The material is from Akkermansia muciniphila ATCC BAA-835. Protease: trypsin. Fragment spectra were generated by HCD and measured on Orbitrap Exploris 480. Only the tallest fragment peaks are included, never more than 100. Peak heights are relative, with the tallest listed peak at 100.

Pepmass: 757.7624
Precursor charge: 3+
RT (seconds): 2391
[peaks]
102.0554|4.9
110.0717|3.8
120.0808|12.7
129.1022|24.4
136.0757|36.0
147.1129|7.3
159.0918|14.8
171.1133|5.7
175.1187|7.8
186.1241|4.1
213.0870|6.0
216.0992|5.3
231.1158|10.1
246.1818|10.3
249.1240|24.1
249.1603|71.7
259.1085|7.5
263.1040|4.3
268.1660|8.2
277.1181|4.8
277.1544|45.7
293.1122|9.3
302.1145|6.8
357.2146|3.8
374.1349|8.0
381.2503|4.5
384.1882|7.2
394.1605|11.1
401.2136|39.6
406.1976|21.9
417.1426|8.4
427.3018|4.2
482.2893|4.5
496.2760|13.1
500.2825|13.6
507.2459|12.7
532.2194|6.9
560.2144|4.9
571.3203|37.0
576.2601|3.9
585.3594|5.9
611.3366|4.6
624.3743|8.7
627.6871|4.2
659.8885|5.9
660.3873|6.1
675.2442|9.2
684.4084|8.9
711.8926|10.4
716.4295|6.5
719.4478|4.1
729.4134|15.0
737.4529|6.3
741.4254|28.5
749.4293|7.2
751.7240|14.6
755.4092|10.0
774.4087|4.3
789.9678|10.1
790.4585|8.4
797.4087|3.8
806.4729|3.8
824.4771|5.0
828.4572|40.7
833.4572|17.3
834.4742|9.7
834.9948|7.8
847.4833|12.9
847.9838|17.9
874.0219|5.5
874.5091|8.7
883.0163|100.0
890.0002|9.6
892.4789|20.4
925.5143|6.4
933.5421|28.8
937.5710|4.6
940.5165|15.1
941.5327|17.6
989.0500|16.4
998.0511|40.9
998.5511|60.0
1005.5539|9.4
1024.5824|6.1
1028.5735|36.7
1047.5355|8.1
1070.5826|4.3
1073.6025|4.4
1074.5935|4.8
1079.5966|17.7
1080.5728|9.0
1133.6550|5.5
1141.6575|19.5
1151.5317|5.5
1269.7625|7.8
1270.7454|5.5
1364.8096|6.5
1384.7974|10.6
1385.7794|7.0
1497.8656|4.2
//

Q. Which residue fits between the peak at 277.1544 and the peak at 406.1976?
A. The step is 129.0432; glutamate (E) has residue mass 129.0426 and matches it.

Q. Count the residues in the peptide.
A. 21 residues.

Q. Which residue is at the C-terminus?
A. R (arginine).

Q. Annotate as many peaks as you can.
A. y1 = 175.1187, y3 = 401.2136, y4 = 500.2825, y5 = 571.3203, y6 = 684.4084, y7 = 741.4254, y8 = 828.4572, y9 = 941.5327, y10 = 1028.5735, y11 = 1141.6575, y12 = 1269.7625, y14 = 1497.8656, y14++ = 749.4293, y17++ = 883.0163, y18++ = 933.5421, y19++ = 998.0511, y20++ = 1079.5966, b2 = 277.1544, b3 = 406.1976, b4 = 507.2459, b7 = 774.4087, y3-NH3 = 384.1882, y17-NH3++ = 874.5091, y19-H2O++ = 989.0500, y20-H2O++ = 1070.5826, a2 = 249.1603, int GL = 171.1133, int PGL = 268.1660, int YE = 293.1122, int LDK = 357.2146, int PGLL = 381.2503, int YET = 394.1605, int PGLLD = 496.2760, int PGLLDK = 624.3743, Imm-E = 102.0554, Imm-Y = 136.0757, y19++ isotope = 998.5511

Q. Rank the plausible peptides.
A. IYETPGLLDKLSLSGIAVPER, confident, 99%
Looks chimeric with: EFDWDFIGKKIYGSPIEVK [z=3] - y1 = 147.1129, y2 = 246.1818, b2 = 277.1181, y5 = 585.3594, y7 = 729.4134, y8 = 892.4789, y10 = 1133.6550